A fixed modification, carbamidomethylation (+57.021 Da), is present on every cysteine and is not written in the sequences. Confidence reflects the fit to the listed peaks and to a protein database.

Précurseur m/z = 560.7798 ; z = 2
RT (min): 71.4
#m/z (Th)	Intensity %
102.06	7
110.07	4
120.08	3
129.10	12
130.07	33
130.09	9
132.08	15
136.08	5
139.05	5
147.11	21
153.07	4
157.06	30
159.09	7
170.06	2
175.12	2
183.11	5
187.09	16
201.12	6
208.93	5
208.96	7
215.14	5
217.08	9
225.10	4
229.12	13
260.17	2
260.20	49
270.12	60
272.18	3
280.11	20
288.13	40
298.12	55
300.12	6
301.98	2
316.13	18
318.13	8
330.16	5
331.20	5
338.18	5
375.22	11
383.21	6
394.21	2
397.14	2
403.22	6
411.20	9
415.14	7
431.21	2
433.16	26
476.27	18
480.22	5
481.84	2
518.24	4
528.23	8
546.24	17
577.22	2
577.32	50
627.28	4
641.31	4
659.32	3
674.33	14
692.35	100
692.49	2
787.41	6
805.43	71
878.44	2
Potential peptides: {"EWLDTTDIK": "very high"}
PTMs: none | Molecular formula: C50H77N11O18 | Mass error: +0.2 ppm | Precursor neutral mass: 1119.545 Da | Stretches of unproven order: E1-W2
Peaks accounted for: a1 (102.06); y1-H2O (129.10); y1-NH3 (130.09); y1 (147.11); immonium W (159.09); LD-CO internal (201.12); DT internal (217.08); LD internal (229.12); y2 (260.20); a2 (288.13); b2-H2O (298.12); DTT-H2O internal (300.12); b2 (316.13); DTT internal (318.13); LDT internal (330.16); y3 (375.22); y7-H2O++ (394.21); y7++ (403.22); b3-H2O (411.20); LDTT internal (431.21); DTTD internal (433.16); y4 (476.27); y5 (577.32); b5-H2O (627.28); y6-H2O (674.33); y6 (692.35); y7-H2O (787.41); y7 (805.43)

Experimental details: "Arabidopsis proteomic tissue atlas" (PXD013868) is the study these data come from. The sample derives from Arabidopsis thaliana. The sample: strain: Columbia-0; genotype: wild type. Protease used: trypsin. Acquisition: HCD on Q Exactive HF.